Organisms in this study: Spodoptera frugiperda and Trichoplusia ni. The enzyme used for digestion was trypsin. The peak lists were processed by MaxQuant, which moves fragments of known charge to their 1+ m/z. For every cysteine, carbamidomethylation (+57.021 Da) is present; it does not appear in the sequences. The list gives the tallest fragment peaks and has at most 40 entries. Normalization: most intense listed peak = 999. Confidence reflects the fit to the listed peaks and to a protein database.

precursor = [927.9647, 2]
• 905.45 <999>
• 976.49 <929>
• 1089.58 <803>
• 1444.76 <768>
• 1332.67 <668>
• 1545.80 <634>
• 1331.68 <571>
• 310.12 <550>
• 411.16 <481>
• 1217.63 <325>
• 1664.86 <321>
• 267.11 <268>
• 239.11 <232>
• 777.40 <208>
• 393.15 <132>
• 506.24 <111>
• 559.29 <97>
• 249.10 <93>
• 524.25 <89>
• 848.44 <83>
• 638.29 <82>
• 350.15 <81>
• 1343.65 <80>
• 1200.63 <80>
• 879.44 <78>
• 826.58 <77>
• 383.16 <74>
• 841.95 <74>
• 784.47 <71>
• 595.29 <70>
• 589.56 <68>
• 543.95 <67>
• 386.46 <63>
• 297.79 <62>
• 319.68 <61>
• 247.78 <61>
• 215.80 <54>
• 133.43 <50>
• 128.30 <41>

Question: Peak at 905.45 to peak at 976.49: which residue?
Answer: The gap amounts to 71.04; the matching residue is alanine (A) at residue mass 71.04.

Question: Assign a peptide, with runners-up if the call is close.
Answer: [+43.0058]-EHTLNQLAGAAFGAAGQR
ID confidence: 90%

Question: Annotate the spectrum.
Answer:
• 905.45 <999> [y10]
• 976.49 <929> [y11]
• 1089.58 <803> [y12]
• 1444.76 <768> [y15]
• 1332.67 <668> [unknown]
• 1545.80 <634> [y16]
• 1331.68 <571> [y14]
• 310.12 <550> [b2]
• 411.16 <481> [b3]
• 1217.63 <325> [y13]
• 1664.86 <321> [y17-H2O]
• 267.11 <268> [unknown]
• 239.11 <232> [int(HT)]
• 777.40 <208> [y8]
• 393.15 <132> [b3-H2O]
• 506.24 <111> [b4-H2O]
• 559.29 <97> [y6]
• 249.10 <93> [unknown]
• 524.25 <89> [b4]
• 848.44 <83> [y9]
• 638.29 <82> [b5]
• 350.15 <81> [unknown]
• 1343.65 <80> [unknown]
• 1200.63 <80> [y13-NH3]
• 879.44 <78> [b7]
• 826.58 <77> [unknown]
• 383.16 <74> [a3]
• 841.95 <74> [y17²⁺]
• 784.47 <71> [unknown]
• 595.29 <70> [unknown]
• 589.56 <68> [unknown]
• 543.95 <67> [unknown]
• 386.46 <63> [unknown]
• 297.79 <62> [unknown]
• 319.68 <61> [unknown]
• 247.78 <61> [unknown]
• 215.80 <54> [unknown]
• 133.43 <50> [unknown]
• 128.30 <41> [unknown]

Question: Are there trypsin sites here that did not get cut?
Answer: Missed cleavages: none.

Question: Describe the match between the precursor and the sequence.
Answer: The computed m/z is 927.9639; the error is therefore +0.9 ppm.

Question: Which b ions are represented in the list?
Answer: b2, b3, b4, b5 and b7.